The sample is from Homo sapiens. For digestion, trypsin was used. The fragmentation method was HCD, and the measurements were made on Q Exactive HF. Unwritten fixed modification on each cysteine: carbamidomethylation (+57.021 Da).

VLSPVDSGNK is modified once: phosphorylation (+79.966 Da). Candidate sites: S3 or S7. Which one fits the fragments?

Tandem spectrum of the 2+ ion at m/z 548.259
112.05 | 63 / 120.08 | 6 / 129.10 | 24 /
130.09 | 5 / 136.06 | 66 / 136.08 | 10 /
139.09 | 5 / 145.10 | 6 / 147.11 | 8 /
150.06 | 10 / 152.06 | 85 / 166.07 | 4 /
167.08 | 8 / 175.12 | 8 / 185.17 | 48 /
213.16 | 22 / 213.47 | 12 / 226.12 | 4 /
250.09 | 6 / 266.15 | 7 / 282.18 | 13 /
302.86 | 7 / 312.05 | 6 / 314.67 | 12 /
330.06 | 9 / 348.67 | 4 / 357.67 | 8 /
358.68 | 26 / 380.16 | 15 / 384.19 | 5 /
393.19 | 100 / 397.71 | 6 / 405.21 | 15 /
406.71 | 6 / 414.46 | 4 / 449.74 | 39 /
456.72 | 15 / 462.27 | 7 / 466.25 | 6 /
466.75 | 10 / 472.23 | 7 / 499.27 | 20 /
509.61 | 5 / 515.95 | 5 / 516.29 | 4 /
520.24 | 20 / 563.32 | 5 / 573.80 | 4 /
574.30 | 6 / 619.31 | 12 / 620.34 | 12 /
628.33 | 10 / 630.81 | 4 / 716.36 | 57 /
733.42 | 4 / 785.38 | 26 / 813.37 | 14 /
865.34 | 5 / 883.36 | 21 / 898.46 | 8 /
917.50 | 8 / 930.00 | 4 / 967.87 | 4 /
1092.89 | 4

With the modification on S3 there is a fit to y7^2 at 358.68, y5 at 520.24 and y7 at 716.36; with it on S7 there is not. VLS[Phospho]PVDSGNK, with S3 as the site.

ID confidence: 0.99
Matched peaks:
* 129.10 = y1-18
* 130.09 = y1-17
* 147.11 = y1
* 185.17 = a2
* 213.16 = b2
* 282.18 = b3-98
* 358.68 = y7^2
* 380.16 = b3
* 393.19 = y8-98^2
* 405.21 = y4
* 449.74 = y9-98^2
* 499.27 = parent-98^2
* 520.24 = y5
* 619.31 = y6
* 716.36 = y7
* 785.38 = y8-98
* 865.34 = y8-18
* 883.36 = y8
* 898.46 = y9-98